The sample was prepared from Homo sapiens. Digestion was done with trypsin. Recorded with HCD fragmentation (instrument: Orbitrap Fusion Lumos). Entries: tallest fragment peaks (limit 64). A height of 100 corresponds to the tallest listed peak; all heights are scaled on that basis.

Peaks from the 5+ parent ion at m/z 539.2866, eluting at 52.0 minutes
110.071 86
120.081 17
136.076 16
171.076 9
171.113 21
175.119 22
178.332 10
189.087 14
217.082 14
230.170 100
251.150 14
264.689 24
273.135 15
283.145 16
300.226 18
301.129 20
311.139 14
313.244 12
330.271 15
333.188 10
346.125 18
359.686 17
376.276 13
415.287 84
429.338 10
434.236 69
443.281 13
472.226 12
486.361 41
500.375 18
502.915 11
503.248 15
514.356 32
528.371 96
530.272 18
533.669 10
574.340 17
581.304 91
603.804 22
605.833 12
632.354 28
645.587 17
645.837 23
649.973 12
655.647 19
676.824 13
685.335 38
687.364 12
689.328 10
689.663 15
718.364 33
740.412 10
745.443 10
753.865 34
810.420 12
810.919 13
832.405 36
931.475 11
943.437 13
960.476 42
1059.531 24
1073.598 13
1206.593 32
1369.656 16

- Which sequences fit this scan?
  IGK[+229.1629]VTSEELHYFVQNHFTSAR
How sure: high, 99%
Alternative assignments: none in contention

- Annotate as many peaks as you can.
  Imm-H = 110.071, Imm-F = 120.081, Imm-Y = 136.076, TS-H2O internal = 171.076, b2 = 171.113, y1 = 175.119, TS internal = 189.087, SE internal = 217.082, cleaved tag = 230.170, LH internal = 251.150, b3^2+ = 264.689, HY-CO internal = 273.135, YF-CO internal = 283.145, HY internal = 301.129, YF internal = 311.139, y3 = 333.188, SEE internal = 346.125, y6^2+ = 359.686, GK[+229.1629] internal = 415.287, y4 = 434.236, y8-NH3^2+ = 472.226, a3 = 500.375, y12^3+ = 502.915, y12^3+ isotope = 503.248, GK[+229.1629]V internal = 514.356, b3 = 528.371, y9^2+ = 530.272, y5 = 581.304, y10^2+ = 603.804, y16^3+ = 655.647, y11-NH3^2+ = 676.824, y11^2+ = 685.335, y17^3+ = 689.328, y17^3+ isotope = 689.663, y6 = 718.364, y12^2+ = 753.865, y7 = 832.405, y8-NH3 = 943.437, y9 = 1059.531, b8 = 1073.598, y10 = 1206.593, y11 = 1369.656

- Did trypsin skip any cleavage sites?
  1 skipped, after K3.